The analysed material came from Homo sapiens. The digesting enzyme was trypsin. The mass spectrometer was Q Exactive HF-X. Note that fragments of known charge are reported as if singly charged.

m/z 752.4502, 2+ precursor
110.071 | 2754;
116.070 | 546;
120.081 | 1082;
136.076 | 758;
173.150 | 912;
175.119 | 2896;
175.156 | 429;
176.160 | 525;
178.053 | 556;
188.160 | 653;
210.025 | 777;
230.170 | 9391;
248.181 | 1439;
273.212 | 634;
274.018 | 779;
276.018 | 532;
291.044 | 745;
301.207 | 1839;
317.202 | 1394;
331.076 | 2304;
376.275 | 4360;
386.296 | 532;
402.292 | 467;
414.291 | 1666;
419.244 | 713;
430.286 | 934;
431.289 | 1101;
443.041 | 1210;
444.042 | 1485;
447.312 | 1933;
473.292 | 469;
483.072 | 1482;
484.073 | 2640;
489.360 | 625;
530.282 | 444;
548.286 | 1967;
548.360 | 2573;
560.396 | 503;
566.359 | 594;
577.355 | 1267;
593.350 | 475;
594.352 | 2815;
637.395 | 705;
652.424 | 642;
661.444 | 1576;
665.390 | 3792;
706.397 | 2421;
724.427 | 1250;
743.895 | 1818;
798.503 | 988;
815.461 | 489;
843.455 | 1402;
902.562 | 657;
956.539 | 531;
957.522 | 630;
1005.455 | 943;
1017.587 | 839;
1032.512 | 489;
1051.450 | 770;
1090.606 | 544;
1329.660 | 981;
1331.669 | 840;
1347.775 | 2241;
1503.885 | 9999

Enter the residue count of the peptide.
Residues: 9.

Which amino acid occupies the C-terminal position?
That is lysine (K).

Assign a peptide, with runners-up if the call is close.
(+229.16)-ALYEHLTAK(+229.16)
Confidence in the match: very strong
Could also be: none

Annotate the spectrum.
110.071 H immonium, 136.076 Y immonium, 230.170 whole tag, 273.212 a1, 301.207 b1, 376.275 y1, 386.296 a2, 414.291 b2, 430.286 y2-17, 447.312 y2, 548.360 y3, 577.355 b3, 593.350 y8-18^2, 661.444 y4, 706.397 b4, 798.503 y5, 815.461 a5, 843.455 b5, 956.539 b6, 1090.606 y7, 1503.885 precursor

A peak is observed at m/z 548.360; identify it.
m/z 548.360 corresponds to y3, i.e. the last 3 residues (TAK), charge 1+.